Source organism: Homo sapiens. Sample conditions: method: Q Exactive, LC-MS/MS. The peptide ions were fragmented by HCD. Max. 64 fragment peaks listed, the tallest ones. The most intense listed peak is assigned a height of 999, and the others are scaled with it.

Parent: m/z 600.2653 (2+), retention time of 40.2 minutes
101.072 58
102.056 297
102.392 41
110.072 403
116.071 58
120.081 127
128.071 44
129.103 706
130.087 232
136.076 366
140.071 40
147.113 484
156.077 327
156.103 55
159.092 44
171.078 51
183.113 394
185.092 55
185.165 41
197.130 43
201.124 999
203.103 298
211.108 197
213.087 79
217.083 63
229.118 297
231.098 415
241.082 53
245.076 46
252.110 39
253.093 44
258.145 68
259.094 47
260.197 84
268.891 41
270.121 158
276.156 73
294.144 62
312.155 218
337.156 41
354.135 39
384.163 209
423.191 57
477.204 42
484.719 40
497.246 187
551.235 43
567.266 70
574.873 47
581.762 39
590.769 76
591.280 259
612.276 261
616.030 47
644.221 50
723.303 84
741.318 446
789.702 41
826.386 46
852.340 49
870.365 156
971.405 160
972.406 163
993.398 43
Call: EVTEEDLNNH
Estimated confidence: 99%
Molecular formula: C48H74N14O22 | Precursor mass error: +4.9 ppm | Share of listed intensity explained: 58% | Bonds covered: 8 of 9 | Source protein: 3-hydroxyisobutyryl-CoA hydrolase, mitochondrial (HIBCH, Q6NVY1) | Residues: 366-375 | Species: Homo sapiens | Observed mass: 1198.516 Da
Annotation: [(156.077, "y1"), (270.121, "y2"), (384.163, "y3"), (497.246, "y4"), (612.276, "y5"), (741.318, "y6"), (870.365, "y7"), (971.405, "y8"), (229.118, "b2"), (252.110, "y2-H2O"), (253.093, "y2-NH3"), (723.303, "y6-H2O"), (852.340, "y7-H2O"), (477.204, "y8-H2O²⁺"), (211.108, "b2-H2O"), (312.155, "b3-H2O"), (102.056, "a1"), (201.124, "a2"), (203.103, "int. TE-CO"), (213.087, "int. TE-H2O"), (217.083, "int. ED-CO"), (231.098, "int. TE"), (241.082, "int. EE-H2O"), (245.076, "int. ED"), (259.094, "int. EE"), (110.072, "immonium H"), (972.406, "y8+i")]